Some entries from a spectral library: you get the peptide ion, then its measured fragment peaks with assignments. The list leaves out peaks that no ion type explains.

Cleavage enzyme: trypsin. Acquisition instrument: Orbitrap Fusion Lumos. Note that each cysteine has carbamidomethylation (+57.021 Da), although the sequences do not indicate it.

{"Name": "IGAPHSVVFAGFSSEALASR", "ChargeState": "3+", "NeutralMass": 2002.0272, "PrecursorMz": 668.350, "mz": [171.1128,175.1187,333.1879,446.2721,517.3103,646.3519,662.3577,733.3831,761.4310,820.4155,908.4968,967.4838,1024.5010,1095.5498], "i": [17,40,27,32,59,39,22,80,31,100,31,21,45,19], "assignment": ["b2","y1","y3","y4","y5","y6","b7","y7","b8","y8","b9","y9","y10","y11"]}
P(correct): 99%

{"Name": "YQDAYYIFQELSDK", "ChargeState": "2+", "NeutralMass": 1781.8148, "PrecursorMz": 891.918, "mz": [147.1126,183.1127,201.1229,230.1135,233.1654,235.1082,244.0929,249.1601,258.1088,261.1600,262.1409,275.1028,276.1351,277.1540,292.1299,299.1396,315.1314,327.1353,349.1728,350.1354,390.1316,405.1772,407.1570,461.1678,462.2569,478.1931,513.1995,518.2629,573.2841,591.2977,624.2328,702.3306,719.3577,866.4265,979.5113,1142.5743,1305.6390,1376.6812,1491.6998], "i": [33,13,19,13,25,14,38,15,17,23,14,29,29,18,73,18,29,24,42,40,19,34,72,27,43,28,35,27,18,41,13,29,28,100,53,71,34,17,53], "assignment": ["y1","internal LS-H2O","internal LS","internal QE-CO","internal IF-CO","internal AY","internal QD","internal YI-CO","internal QE","internal IF","y2","b2-NH3","internal FQ","internal YI","b2","internal YY-CO","internal QDA","internal YY","y3","internal DAY","b3-NH3","internal FQE","b3","b4-NH3","y4","b4","internal DAYY","internal IFQE","y5-H2O","y5","b5-NH3","y6-NH3","y6","y7","y8","y9","y10","y11","y12"]}
P(correct): 99%

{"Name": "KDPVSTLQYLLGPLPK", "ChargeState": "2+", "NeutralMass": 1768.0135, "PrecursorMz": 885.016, "mz": [147.1124,169.1329,183.1488,185.0914,197.1280,211.1442,213.0862,215.1383,226.1183,226.1545,227.1018,242.1485,244.1295,244.1652,266.1504,268.1655,284.1606,292.1284,312.1554,343.1982,385.2083,405.2135,440.2491,454.3031,511.3239,624.4082,626.3527,737.4944,763.4520,869.4673,900.5545,1011.5939,1028.6127,1032.5360,1141.6965,1145.6187,1242.7427,1258.7067,1315.7203,1329.7787,1428.8516,1525.9004,1640.9180], "i": [16,44,11,9,23,5,11,5,21,21,8,8,27,100,11,7,28,8,11,10,9,7,10,20,53,29,10,21,10,7,32,10,26,8,20,9,22,7,11,66,10,26,8], "assignment": ["y1","internal PV-CO","internal PL-CO","internal DP-CO","internal PV","internal PL","internal DP","internal TL","b2-H2O","y2-H2O","b2-NH3","internal LQ","b2","y2","internal PVS-H2O","internal LGP","internal PVS","internal QY","internal DPV","internal TLQ","internal PVST","internal LQY","b4","y4","y5","y6","internal PVSTLQ","y7","y14++","b8","y8","y9-NH3","y9","b9","y10","b10","y11","b11","b12","y12","y13","y14","y15"]}
P(correct): 99%

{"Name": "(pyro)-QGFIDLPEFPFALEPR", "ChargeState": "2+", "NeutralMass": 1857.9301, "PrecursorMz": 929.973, "mz": [175.1185,201.1232,227.1025,229.1172,245.1276,272.1711,288.1330,316.1284,316.1668,374.1710,376.1865,401.2178,429.2132,514.2963,544.2413,829.4565,976.5220,1105.5676,1202.6207,1315.7069,1430.7235], "i": [8,6,9,11,4,31,5,5,3,8,10,37,20,3,31,24,14,5,100,4,5], "assignment": ["y1","internal ID-CO","internal PE","internal ID","internal FP","y2","a3","b3","internal PFA","internal PEF","internal FID","y3","b4","y4","b5","y7","y8","y9","y10","y11","y12"]}
P(correct): 99%